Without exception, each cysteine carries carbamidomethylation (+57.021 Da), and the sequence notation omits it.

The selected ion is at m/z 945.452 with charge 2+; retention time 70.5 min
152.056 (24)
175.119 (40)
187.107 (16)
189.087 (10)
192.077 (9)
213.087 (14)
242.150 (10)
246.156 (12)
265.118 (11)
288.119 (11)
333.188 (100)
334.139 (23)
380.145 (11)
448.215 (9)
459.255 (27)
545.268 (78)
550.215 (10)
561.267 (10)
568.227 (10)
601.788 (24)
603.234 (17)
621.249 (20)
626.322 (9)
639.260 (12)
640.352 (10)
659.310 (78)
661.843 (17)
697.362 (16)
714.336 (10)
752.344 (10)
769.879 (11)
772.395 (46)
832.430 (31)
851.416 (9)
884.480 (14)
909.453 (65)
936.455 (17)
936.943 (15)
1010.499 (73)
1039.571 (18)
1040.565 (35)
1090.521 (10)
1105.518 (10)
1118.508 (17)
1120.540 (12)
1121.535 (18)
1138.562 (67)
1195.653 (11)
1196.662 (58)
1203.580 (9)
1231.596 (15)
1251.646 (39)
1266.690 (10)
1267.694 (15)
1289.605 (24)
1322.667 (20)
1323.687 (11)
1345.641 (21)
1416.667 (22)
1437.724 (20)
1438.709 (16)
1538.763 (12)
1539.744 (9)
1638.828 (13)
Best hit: STYTDALQTHINPDTGR
Conf.: 99%
Modifications: none | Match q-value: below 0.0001 | From protein: DNA polymerase I (polA, Q5LLS7) | Order taken from the database: S1-T2, T15-G16
Peak identities:
175.119 y1
189.087 b2
213.087 int(PD)
242.150 int(LQ)
265.118 int(TY)
288.119 int(TDA)
333.188 y3
334.139 b3-H2O
380.145 int(YTD)
448.215 y4
545.268 y5
550.215 b5-H2O
561.267 y10-NH3^2
568.227 b5
621.249 b6-H2O
626.322 y11^2
639.260 b6
659.310 y6
661.843 y12^2
752.344 b7
769.879 y14^2
772.395 y7
851.416 y15^2
909.453 y8
936.455 parent-H2O^2
936.943 parent-NH3^2
1010.499 y9
1090.521 a10
1118.508 b10
1120.540 y10-H2O
1121.535 y10-NH3
1138.562 y10
1231.596 b11
1251.646 y11
1322.667 y12
1345.641 b12
1437.724 y13
1538.763 y14

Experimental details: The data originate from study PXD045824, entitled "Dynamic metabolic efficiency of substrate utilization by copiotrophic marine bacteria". Organisms in this study: Alteromonas macleodii and Ruegeria pomeroyi DSS-3. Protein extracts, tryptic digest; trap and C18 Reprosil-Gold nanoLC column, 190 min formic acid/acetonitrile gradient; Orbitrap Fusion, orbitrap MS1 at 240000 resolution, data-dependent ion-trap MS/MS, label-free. Sample details: strain: DSS-3; material: cells; medium: glucose + acetate. The proteins underwent trypsin digestion. Which instrument? Orbitrap Fusion.